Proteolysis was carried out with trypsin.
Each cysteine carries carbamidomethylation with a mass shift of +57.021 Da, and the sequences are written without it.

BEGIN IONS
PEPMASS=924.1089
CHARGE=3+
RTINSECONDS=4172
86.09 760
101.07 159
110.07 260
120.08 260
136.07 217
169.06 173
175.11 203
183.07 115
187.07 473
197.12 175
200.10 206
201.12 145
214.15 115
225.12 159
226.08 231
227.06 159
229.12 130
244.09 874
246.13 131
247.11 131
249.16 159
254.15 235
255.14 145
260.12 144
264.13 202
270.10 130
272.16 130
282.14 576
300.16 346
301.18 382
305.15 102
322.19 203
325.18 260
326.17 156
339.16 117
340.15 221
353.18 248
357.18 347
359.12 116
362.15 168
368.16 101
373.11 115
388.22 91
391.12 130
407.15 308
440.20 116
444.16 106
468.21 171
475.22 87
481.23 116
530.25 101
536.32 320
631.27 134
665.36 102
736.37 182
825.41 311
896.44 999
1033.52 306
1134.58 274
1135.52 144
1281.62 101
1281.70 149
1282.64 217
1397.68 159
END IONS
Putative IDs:
  EGLAQLDQYINENFTHACETIFR with an M+1 precursor (0.60)
  EGLAQLDQYINEDFTHACETIFR (0.30)
The fragments do not clearly separate these candidates.
Measured neutral mass: 2769.305 Da (M+1 peak)
Assignments under the best match:
immonium L/I: 86.09
immonium F: 120.08
b_2-H2O: 169.06
y_1: 175.11
b_2: 187.07
internal LD: 229.12
a_3: 272.16
b_3-H2O: 282.14
b_3: 300.16
y_2-NH3: 305.15
y_2: 322.19
b_4-H2O: 353.18
internal QLD: 357.18
internal CET: 391.12
internal DQY: 407.15
y_7-NH3++: 440.20
b_5-H2O: 481.23
y_4: 536.32
y_5: 665.36
y_6: 825.41
y_7: 896.44
y_8: 1033.52
y_9: 1134.58
y_10: 1281.62
y_10 iso1: 1282.64